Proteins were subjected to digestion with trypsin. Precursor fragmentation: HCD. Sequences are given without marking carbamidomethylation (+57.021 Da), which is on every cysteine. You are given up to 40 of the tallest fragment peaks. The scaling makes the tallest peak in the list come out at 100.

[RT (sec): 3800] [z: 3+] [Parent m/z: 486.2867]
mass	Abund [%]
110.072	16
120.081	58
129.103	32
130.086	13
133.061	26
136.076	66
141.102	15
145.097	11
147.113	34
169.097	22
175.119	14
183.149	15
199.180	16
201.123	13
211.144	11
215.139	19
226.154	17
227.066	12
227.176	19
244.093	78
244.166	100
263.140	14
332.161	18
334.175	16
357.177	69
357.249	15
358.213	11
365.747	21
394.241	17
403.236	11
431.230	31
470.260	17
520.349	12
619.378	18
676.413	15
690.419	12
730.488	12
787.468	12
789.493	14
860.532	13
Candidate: DQLLLSPAYVIPK
Estimated confidence: 99%
Mods: none
Calculated mass: 1455.8337 Da
Mass error: +3.1 ppm
Bonds covered: 9 of 12
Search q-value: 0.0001
Observed mass: 1455.838 Da
Order not fixed by the main ion series: D1-Q2, L5-S6, Y9-V10
Peak identities: 244.166 (y2), 244.093 (b2), 357.177 (b3), 136.076 (imm. Y), 147.113 (y1), 129.103 (y1-H2O), 431.230 (int. PAYV), 169.097 (int. PA), 227.176 (int. LL), 332.161 (int. PAY), 619.378 (y5), 226.154 (y2-H2O), 394.241 (y7(2+)), 470.260 (b4), 334.175 (int. AYV), 199.180 (int. LL-CO), 183.149 (int. IP-CO), 141.102 (int. PA-CO), 357.249 (y3), 263.140 (int. YV), 130.086 (y1-NH3), 201.123 (int. LS), 787.468 (y7), 227.066 (b2-NH3), 690.419 (y6), 211.144 (int. IP)